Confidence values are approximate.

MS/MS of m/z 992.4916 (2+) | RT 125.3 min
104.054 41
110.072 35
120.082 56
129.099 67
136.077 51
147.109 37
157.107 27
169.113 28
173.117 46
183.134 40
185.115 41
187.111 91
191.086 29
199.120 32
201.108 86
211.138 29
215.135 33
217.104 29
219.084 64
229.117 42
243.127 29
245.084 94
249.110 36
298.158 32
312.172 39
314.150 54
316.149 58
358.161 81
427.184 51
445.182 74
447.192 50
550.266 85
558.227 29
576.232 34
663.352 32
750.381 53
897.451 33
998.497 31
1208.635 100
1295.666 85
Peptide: MSLDEISPLTFSIGNTMK
Confidence: 99%
Runners-up: n/a
Modifications: none
Calculated monoisotopic mass: 1982.9693 Da
Share of listed intensity explained: 43%
Neutral mass: 1982.969 Da
Assigned peaks:
550.266 y5
663.352 y6
750.381 y7
897.451 y8
998.497 y9
1208.635 y11
1295.666 y12
447.192 b4
576.232 b5
314.150 b3-H2O
558.227 b5-H2O
191.086 a2
316.149 int SLD
358.161 int LDE
104.054 imm M
120.082 imm F

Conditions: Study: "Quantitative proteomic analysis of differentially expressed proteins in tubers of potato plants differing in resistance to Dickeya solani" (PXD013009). Sample: Solanum tuberosum. The sample: material: tuber tissue. Protein cleavage by trypsin. Data acquired on Q Exactive.